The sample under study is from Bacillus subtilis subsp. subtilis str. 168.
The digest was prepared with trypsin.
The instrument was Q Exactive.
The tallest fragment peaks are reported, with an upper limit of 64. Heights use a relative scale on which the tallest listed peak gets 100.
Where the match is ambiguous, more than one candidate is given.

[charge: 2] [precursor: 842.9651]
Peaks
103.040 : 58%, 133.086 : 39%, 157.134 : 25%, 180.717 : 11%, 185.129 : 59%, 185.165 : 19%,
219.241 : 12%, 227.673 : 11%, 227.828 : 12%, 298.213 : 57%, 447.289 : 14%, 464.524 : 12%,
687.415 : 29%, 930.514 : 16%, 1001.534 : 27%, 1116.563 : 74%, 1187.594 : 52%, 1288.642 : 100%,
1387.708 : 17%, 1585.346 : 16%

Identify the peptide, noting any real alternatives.
ALIVTADANEAVALSAR - 99%

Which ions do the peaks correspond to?
687.42,y7
930.51,y9 +NE
1001.53,y10 +A
1116.56,y11 +D
1187.59,y12 +A
1288.64,y13 +T
1387.71,y14 +V
185.13,b2 +AL
298.21,b3 +I
157.13,a2

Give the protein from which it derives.
Large ribosomal subunit protein uL4 (rplD, P42921), residues 152 to 168.